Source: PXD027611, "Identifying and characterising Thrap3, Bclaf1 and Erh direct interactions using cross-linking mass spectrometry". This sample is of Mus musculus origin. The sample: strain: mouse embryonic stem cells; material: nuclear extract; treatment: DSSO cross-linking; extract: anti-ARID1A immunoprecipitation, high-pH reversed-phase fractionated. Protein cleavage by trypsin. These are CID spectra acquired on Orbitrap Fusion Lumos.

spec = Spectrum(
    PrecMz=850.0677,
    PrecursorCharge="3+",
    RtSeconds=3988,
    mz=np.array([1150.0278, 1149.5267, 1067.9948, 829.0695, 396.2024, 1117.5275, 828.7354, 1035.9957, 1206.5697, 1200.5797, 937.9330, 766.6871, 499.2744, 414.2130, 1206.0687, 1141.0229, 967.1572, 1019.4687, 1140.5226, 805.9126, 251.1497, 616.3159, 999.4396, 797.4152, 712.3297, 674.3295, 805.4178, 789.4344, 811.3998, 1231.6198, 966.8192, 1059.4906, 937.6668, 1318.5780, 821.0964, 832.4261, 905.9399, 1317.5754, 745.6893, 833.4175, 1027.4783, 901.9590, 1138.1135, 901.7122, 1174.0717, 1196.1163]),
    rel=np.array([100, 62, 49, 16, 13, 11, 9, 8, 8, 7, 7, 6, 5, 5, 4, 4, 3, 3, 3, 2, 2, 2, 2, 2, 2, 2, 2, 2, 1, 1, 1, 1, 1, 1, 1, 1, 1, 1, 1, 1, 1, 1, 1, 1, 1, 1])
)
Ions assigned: 1150.0278 is y18 2+ iso1, 1149.5267 is y18 2+, 1067.9948 is y17 2+, 829.0695 is p-CH4SO 3+ iso1, 396.2024 is b3-H2O, 1117.5275 is y18-CH4SO 2+, 828.7354 is p-CH4SO 3+, 1035.9957 is y17-CH4SO 2+, 1206.5697 is y19 2+ iso1, 766.6871 is y18 3+, 414.2130 is b3, 1206.0687 is y19 2+, 1141.0229 is y18-NH3 2+, 1019.4687 is y16 2+, 1140.5226 is y18-H2O 2+, 251.1497 is b2, 616.3159 is y9 2+, 712.3297 is y17 3+, 674.3295 is b5, 1231.6198 is y9, 1059.4906 is y17-NH3 2+, 1318.5780 is b11 iso1, 1317.5754 is b11, 1174.0717 is y19-CH4SO 2+
Interpretation: HIYPYPSSQEDEEWLRPVM(ox)R
Est. probability: 85%
Close rivals: HIYPYPSSQEDEEW(ox)LRPVMR (confidence 5%)
These differ only in where the modification sits.
Modifications: oxidation on M19 | Formula: C114H166N30O35S | Monoisotopic mass: 2547.1853 Da | Precursor mass error: -1.6 ppm | Bonds covered: 6 of 19 | Neutral mass: 2547.181 Da